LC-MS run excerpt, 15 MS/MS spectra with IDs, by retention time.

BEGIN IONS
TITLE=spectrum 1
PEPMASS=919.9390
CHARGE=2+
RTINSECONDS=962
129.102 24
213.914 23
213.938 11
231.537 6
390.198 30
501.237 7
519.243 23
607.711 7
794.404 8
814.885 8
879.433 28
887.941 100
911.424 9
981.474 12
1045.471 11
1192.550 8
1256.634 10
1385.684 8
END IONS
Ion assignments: y1-18 129.102; y3 390.198; y4-18 501.237; y4 519.243; y6 794.404; prec-64^2 887.941; prec-17^2 911.424; b9-64 981.474; b9 1045.471; b10 1192.550; b11-64 1256.634; b12-64 1385.684
Potential peptides: {"LARDEM[Oxidation]QGQFKENEK": "probable"}
Observed mass: 1837.863 Da | Residues the ladder does not order: L1-Q9, N13-K15

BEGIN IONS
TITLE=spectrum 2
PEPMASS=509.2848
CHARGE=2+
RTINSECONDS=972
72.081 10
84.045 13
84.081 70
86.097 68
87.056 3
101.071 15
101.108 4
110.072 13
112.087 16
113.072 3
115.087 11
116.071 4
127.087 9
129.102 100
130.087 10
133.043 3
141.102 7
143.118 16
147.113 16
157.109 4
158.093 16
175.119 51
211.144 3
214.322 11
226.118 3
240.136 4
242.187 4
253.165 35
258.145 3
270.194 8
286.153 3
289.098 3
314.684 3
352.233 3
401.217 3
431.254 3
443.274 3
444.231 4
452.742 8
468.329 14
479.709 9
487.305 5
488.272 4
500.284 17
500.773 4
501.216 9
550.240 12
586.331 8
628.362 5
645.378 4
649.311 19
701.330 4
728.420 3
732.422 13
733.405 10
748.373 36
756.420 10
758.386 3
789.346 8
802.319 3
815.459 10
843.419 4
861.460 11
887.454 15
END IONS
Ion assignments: immonium V 72.081; immonium Q-17 84.045; immonium L/I 86.097; immonium Q 101.071; immonium R-17 112.087; immonium C(cam) 133.043; y1-18 157.109; y1-17 158.093; y1 175.119; b2-17 253.165; b2 270.194; C[Carbamidomethyl]Q internal 289.098; b5^2 314.684; b3-17 352.233; y7-17^2 444.231; y7^2 452.742; b4 468.329; prec-18^2 500.284; prec-17^2 500.773; y4 550.240; b5 628.362; y5 649.311; a6 728.420; y6 748.373; b6 756.420; y7-17 887.454
Potential peptides: {"IRVVC[Carbamidomethyl]QSR": "secure"}
Observed mass: 1016.555 Da | Residues the ladder does not order: none

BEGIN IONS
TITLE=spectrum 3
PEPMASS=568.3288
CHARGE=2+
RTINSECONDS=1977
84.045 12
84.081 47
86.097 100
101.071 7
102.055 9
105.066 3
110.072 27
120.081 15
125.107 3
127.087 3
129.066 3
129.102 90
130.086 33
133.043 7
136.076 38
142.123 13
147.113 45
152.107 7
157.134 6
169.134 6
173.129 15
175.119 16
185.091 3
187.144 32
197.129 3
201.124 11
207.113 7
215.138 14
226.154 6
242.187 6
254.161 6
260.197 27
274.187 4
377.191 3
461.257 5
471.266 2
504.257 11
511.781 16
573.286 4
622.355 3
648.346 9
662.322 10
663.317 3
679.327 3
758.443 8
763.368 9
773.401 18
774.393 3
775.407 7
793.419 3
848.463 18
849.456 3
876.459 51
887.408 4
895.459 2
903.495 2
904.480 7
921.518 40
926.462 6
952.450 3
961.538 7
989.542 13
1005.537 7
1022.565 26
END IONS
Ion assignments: immonium E-18 84.045; immonium K-17 84.081; immonium L/I 86.097; immonium E 102.055; y1-18 129.102; y1-17 130.086; immonium Y 136.076; y1 147.113; a2 187.144; b2-18 197.129; b2 215.138; y2-18 242.187; y2 260.197; y7^2 461.257; y8^2 511.781; b5 648.346; y6 758.443; a7 848.463; b7 876.459; y7-18 903.495; y7-17 904.480; y7 921.518; b8 989.542; y8-17 1005.537; y8 1022.565
Potential peptides: {"LTYNRVELK": "secure"}
Observed mass: 1134.643 Da | Residues the ladder does not order: N4-R5, V6-E7

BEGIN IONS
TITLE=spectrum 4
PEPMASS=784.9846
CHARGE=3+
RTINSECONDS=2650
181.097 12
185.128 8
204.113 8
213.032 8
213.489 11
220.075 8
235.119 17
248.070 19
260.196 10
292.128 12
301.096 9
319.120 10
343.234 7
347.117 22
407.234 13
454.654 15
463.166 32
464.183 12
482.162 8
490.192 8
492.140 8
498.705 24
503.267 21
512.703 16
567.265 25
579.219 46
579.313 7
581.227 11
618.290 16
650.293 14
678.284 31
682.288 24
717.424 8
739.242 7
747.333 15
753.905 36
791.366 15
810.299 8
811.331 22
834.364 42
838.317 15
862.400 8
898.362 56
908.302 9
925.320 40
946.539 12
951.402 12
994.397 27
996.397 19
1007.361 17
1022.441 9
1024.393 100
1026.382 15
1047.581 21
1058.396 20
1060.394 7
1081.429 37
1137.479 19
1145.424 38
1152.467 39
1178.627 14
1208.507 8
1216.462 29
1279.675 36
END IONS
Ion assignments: IA internal 185.128; SC[Carbamidomethyl]-28 internal 220.075; PH internal 235.119; SC[Carbamidomethyl] internal 248.070; y2 260.196; a2 319.120; y3-64 343.234; b2 347.117; y3 407.234; b7-17^2 454.654; b7^2 463.166; HNDD internal 482.162; C[Carbamidomethyl]SED internal 492.140; y4-64 503.267; b8^2 512.703; y4 567.265; PHNDD internal 579.219; b4 581.227; y5-64 618.290; PHNDDV internal 678.284; y5 682.288; y6-64 747.333; b6 810.299; y6 811.331; y7-64 834.364; y7 898.362; b7-17 908.302; b7 925.320; y8-64 994.397; a8 996.397; b8-17 1007.361; b8 1024.393; y8 1058.396; y9-64 1081.429; b9 1137.479; y9 1145.424; y10-64 1152.467; b10 1208.507; y10 1216.462
Potential peptides: {"WC[Carbamidomethyl]PHNDDVIASC[Carbamidomethyl]SEDC[Carbamidomethyl]M[Oxidation]IK": "secure"}
Observed mass: 2351.932 Da | Residues the ladder does not order: W1-C2, P3-H4, N5-D6, I18-K19

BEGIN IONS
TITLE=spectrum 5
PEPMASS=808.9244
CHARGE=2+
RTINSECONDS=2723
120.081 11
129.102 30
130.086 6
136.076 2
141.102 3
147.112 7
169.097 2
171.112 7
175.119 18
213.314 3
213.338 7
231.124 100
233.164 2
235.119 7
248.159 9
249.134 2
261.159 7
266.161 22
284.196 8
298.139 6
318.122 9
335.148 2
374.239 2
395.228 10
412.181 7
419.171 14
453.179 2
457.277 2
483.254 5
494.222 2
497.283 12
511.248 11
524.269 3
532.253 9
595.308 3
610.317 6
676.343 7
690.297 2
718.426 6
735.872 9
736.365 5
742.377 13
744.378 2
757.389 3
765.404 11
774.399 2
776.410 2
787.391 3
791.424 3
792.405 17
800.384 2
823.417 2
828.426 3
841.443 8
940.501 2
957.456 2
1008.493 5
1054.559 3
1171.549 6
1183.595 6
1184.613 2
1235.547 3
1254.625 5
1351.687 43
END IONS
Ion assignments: immonium F 120.081; y1-18 129.102; y1-17 130.086; y1 147.112; y2 248.159; b2-17 249.134; b2 266.161; PAE internal 298.139; y3 395.228; PAEN internal 412.181; PAENV internal 511.248; y4 524.269; y5 595.308; PAENVV internal 610.317; y12^2 676.343; b13^2 735.872; y13-17^2 736.365; y6 742.377; b7 776.410; y7 841.443; y8 940.501; y9 1054.559; y10 1183.595; y11 1254.625; y12 1351.687
Potential peptides: {"KHPAENVVFAEFTK": "secure"}
Observed mass: 1615.834 Da | Residues the ladder does not order: K1-H2

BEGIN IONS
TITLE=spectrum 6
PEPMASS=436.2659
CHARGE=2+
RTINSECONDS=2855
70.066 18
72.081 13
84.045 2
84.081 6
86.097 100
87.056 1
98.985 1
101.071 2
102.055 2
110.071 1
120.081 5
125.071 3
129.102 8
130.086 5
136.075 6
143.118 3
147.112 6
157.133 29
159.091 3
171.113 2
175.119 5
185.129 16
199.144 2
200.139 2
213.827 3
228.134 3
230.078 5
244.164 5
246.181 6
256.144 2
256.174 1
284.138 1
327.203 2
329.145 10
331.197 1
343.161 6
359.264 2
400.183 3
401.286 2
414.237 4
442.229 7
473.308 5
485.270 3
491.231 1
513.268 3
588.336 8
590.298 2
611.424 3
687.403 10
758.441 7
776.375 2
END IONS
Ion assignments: immonium V 72.081; immonium K-17 84.081; immonium L/I 86.097; immonium N 87.056; y1-18 129.102; y1-17 130.086; AV-28 internal 143.118; y1 147.112; a2 157.133; AV internal 171.113; b2 185.129; NL-28 internal 200.139; NL internal 228.134; DN internal 230.078; y2 246.181; NLV internal 327.203; VDN internal 329.145; DNL internal 343.161; y3 359.264; AVDN internal 400.183; VDNL internal 442.229; y4 473.308; a5 485.270; b5 513.268; y5 588.336; y6 687.403; y7 758.441
Potential peptides: {"LAVDNLVK": "secure"}
Observed mass: 870.517 Da | Residues the ladder does not order: none

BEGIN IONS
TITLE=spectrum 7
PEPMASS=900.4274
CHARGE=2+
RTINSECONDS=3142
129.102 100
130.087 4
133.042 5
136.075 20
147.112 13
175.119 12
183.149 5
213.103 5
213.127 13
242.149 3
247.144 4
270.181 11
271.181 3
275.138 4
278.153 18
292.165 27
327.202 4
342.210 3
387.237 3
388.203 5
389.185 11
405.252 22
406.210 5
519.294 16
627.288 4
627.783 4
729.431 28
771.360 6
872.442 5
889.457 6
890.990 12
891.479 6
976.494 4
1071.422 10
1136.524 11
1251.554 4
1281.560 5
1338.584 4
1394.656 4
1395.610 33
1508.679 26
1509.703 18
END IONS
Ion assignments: y1-18 129.102; y1-17 130.087; immonium C(cam) 133.042; immonium Y 136.075; y1 147.112; LQ internal 242.149; b2-17 275.138; y2 278.153; b2 292.165; b3-18 387.237; y3-18 388.203; y3-17 389.185; b3 405.252; y3 406.210; y4 519.294; y6 729.431; y7-17 872.442; y7 889.457; y8 976.494; b9 1071.422; y9 1136.524; y10 1251.554; b11 1281.560; y11 1338.584; b12 1394.656; y12 1395.610; y13 1508.679
Potential peptides: {"YKLGSDC[Carbamidomethyl]SC[Carbamidomethyl]PILQMK": "secure"}
Observed mass: 1798.840 Da | Residues the ladder does not order: Y1-K2, P10-I11

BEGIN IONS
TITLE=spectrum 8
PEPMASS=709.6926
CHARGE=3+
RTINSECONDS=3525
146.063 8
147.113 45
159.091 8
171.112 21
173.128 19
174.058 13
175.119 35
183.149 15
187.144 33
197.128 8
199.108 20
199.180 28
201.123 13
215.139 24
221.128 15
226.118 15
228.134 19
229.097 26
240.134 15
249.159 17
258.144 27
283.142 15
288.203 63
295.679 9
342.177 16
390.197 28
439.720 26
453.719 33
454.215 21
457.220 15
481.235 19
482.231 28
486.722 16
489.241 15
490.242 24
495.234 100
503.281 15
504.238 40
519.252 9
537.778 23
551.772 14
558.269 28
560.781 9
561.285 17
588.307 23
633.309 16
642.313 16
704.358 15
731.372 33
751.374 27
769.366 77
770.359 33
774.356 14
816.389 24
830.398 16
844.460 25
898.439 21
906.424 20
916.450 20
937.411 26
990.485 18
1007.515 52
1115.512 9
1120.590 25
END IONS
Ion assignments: a1 146.063; y1 147.113; b1 174.058; TI-28 internal 187.144; TI-18 internal 197.128; TI internal 215.139; IN internal 228.134; y2-18 258.144; INN internal 342.177; y3 390.197; b7^2 453.719; b8-18^2 495.234; y4 503.281; b8^2 504.238; b9-18^2 551.772; b4 558.269; b9^2 560.781; b10-18^2 633.309; b10^2 642.313; y6 731.372; b6 769.366; b7 906.424; y8-17 990.485; y8 1007.515; y9 1120.590
Potential peptides: {"[Acetyl]-MDIRPNHTIYINNLNEK": "secure"}
Observed mass: 2126.056 Da | Residues the ladder does not order: D2-R4, P5-N6, N15-E16

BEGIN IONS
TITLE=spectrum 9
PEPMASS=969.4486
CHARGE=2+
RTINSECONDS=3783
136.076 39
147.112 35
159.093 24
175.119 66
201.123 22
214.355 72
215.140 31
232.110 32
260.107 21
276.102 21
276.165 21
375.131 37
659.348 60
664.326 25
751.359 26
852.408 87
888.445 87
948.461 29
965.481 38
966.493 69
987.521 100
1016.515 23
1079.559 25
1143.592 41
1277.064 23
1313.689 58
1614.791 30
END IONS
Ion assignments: immonium W 159.093; y1 175.119; VT internal 201.123; a2 232.110; b2 260.107; b3 375.131; y6 659.348; y8 888.445; y9 987.521; y11 1143.592; y13-64 1313.689; y15-64 1614.791
Potential peptides: {"C[Carbamidomethyl]VDWSM[Oxidation]GVVTQGAENLR": "probable"}
Observed mass: 1936.883 Da | Residues the ladder does not order: C1-V2, W4-M6, G7-V8, T10-Q11, G12-L16

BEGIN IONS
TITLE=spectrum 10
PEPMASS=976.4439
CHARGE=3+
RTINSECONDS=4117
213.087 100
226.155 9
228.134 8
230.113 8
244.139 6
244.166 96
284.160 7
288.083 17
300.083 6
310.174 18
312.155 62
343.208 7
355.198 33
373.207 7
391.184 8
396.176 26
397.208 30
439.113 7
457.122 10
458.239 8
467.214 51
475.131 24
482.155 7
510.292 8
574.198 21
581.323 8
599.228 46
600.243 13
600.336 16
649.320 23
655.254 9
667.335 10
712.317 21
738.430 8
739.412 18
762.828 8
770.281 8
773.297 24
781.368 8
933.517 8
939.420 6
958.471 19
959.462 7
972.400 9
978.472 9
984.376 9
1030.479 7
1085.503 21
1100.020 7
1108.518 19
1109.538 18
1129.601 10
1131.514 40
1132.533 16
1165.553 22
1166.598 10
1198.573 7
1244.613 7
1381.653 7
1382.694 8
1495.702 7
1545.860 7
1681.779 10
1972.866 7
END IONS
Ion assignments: y2-18 226.155; y2 244.166; b3 288.083; PDV internal 312.155; y3-18 355.198; y3 373.207; b5-18 482.155; b6 599.228; y5 600.336; b7 712.317; y9 1030.479; y20^2 1108.518; y10 1131.514; y11 1244.613; y12 1381.653; y13 1495.702
Potential peptides: {"DGDPDVLGSDYINANHITAEDDNIEPK": "probable"}
Observed mass: 2926.310 Da | Residues the ladder does not order: D1-D3, P4-V6, G8-A14, A19-D22, N23-I24, P26-K27

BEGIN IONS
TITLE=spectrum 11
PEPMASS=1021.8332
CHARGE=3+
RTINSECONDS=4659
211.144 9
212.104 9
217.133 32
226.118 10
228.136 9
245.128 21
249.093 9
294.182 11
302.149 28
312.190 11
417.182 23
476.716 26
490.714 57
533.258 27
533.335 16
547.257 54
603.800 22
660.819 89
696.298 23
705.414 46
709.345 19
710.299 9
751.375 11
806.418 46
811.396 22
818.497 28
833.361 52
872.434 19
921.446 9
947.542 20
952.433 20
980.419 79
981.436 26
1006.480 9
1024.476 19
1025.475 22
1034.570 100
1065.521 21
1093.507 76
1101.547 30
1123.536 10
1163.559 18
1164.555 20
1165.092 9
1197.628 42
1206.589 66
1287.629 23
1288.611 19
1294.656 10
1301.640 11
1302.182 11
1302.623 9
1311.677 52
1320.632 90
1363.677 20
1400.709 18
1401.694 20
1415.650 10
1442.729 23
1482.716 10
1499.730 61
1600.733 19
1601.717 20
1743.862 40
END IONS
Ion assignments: NP internal 212.104; PF-28 internal 217.133; IN internal 228.136; PF internal 245.128; PFG internal 302.149; b7^2 417.182; b8^2 490.714; y5 533.335; b9^2 547.257; b10^2 603.800; b11^2 660.819; b6 696.298; y7 705.414; b12^2 709.345; PFGMNY internal 710.299; b14^2 811.396; y8 818.497; b7 833.361; y16^2 872.434; y9 947.542; a8 952.433; b8 980.419; y10 1034.570; b9 1093.507; y11 1197.628; b10 1206.589; y12-17 1294.656; b11-18 1302.623; y12 1311.677; b11 1320.632; y13 1442.729; y26^2 1482.716; y14 1499.730; y16 1743.862
Potential peptides: {"VSQDHEHFLINPFGMNYSEITASSLVK": "secure"}
Observed mass: 3062.478 Da | Residues the ladder does not order: S2-E6, T21-A22, S23-K27

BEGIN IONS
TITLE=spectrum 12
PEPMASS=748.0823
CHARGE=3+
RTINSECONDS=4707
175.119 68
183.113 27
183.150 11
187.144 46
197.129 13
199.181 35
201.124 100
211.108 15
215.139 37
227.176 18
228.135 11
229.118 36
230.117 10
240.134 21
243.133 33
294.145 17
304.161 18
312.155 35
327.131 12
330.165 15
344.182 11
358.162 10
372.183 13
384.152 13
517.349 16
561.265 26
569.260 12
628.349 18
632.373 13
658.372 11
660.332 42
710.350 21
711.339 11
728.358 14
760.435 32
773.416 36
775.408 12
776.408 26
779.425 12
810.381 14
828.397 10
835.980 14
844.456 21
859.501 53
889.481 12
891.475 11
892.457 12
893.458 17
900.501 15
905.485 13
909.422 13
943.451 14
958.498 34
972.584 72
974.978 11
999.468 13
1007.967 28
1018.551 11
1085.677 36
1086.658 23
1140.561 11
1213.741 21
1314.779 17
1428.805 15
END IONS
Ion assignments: y1 175.119; TI-28 internal 187.144; TI-18 internal 197.129; II-28 internal 199.181; a2 201.124; b2-18 211.108; TI internal 215.139; II internal 227.176; VQ internal 228.135; b2 229.118; IE internal 243.133; b3-18 312.155; b3 330.165; TIE internal 344.182; y4 517.349; y5 632.373; y6 760.435; y13^2 779.425; y14^2 835.980; y7 859.501; y15-18^2 891.475; y15^2 900.501; y8 972.584; y9 1085.677; b10-17 1140.561; y10 1213.741; y11 1314.779; y12 1428.805
Potential peptides: {"EVTIELENTQIIVQDLTKR": "secure"}
Observed mass: 2241.225 Da | Residues the ladder does not order: E1-V2, L16-K18

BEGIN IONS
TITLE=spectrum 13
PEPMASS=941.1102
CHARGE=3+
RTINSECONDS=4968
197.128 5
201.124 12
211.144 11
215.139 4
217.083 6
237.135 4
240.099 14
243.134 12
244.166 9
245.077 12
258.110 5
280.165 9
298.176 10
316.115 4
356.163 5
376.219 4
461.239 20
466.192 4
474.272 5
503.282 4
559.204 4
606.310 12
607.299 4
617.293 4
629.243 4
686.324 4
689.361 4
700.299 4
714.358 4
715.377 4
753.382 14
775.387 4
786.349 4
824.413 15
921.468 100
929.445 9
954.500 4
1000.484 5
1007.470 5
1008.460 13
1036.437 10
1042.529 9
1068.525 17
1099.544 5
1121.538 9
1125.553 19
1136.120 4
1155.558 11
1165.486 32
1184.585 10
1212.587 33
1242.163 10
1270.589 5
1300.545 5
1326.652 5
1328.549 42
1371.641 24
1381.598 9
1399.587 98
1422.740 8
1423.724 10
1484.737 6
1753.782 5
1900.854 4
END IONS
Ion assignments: y2-17 201.124; PI internal 211.144; IE-28 internal 215.139; IE internal 243.134; PIS-18 internal 280.165; PIS internal 298.176; EEG internal 316.115; b3 356.163; y4 376.219; y9^2 461.239; y6 606.310; PAFTEA internal 617.293; b12^2 700.299; y7 753.382; y8 824.413; y9 921.468; b9 1036.437; y10 1068.525; y11 1125.553; b10 1165.486; y12 1212.587; a11 1300.545; b11 1328.549; b12-18 1381.598; b12 1399.587; y14 1422.740; b16 1753.782; b17 1900.854
Potential peptides: {"[Gln->pyro-Glu]-QMIEEGLDHEYAPISGFPAFTEASAK": "secure"}
Observed mass: 2820.309 Da | Residues the ladder does not order: Q1-I3, E4-H9, P13-I14, T21-E22, A23-K26

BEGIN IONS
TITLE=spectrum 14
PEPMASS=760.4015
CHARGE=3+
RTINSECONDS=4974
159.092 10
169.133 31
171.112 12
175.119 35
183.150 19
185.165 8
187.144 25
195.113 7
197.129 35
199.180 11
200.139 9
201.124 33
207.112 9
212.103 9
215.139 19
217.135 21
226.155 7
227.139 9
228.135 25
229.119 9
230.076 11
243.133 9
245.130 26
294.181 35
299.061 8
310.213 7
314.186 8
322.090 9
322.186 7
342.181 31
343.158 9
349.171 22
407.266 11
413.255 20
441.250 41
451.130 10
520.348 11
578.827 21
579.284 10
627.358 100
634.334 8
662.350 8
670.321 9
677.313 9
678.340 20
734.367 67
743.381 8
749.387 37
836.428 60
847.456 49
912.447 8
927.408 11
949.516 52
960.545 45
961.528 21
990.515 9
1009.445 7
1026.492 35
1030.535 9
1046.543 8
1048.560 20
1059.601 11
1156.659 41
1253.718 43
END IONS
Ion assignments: b2 230.076; VPP internal 294.181; PVI internal 310.213; PPF internal 342.181; b3 343.158; y3 349.171; PPVI internal 407.266; PPFV internal 441.250; PPVIL internal 520.348; y11^2 578.827; y12^2 627.358; y7 734.367; y8 847.456; b8 927.408; y9 960.545; b9-17 1009.445; b9 1026.492; y10 1059.601; y11 1156.659; y12 1253.718
Potential peptides: {"NDLENPPFVPPVILGQSLSDK": "secure"}
Observed mass: 2278.183 Da | Residues the ladder does not order: N1-D2, E4-F8, G15-L18, S19-K21

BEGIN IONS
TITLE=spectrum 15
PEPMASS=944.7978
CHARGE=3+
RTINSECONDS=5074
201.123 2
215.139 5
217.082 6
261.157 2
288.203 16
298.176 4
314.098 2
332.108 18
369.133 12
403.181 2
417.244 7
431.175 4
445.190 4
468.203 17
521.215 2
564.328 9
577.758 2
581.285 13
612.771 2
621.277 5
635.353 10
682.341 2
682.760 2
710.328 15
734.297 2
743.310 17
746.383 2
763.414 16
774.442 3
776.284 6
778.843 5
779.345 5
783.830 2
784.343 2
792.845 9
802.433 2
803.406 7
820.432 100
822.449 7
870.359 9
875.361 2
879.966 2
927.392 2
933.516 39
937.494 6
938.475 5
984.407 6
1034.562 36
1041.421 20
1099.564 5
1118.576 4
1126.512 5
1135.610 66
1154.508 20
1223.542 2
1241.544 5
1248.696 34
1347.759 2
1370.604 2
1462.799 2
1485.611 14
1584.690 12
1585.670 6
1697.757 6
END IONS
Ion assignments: LS internal 201.123; IT internal 215.139; SE internal 217.082; y2 288.203; SED-18 internal 314.098; SED internal 332.108; b3 369.133; y3 417.244; SEDV internal 431.175; LSED internal 445.190; b4 468.203; b10^2 521.215; b11^2 577.758; b5 581.285; b12^2 621.277; y5 635.353; b6 710.328; b14-18^2 734.297; b14^2 743.310; y6-17 746.383; y6 763.414; b15-18^2 783.830; b15^2 792.845; y7-18 802.433; y7-17 803.406; y7 820.432; b7 870.359; b8 927.392; y8 933.516; b9 984.407; y9 1034.562; b10 1041.421; y10-17 1118.576; b22-17^2 1126.512; y10 1135.610; b11 1154.508; b12-18 1223.542; b12 1241.544; y11 1248.696; y12 1347.759; b13 1370.604; y13 1462.799; b14 1485.611; b15 1584.690; b16 1697.757
Potential peptides: {"AC[Carbamidomethyl]HVLEC[Carbamidomethyl]GGGLSEDVITTIGQAFELR": "secure"}
Observed mass: 2831.372 Da | Residues the ladder does not order: A1-H3, A22-F23, L25-R26

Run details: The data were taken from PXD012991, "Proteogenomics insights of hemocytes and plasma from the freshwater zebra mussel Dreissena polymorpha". Origin (species): Dreissena polymorpha. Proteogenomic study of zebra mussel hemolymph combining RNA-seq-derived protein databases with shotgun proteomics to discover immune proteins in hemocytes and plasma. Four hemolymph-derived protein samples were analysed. The proteins were cleaved with trypsin. The experiment used Q Exactive as its mass spectrometer.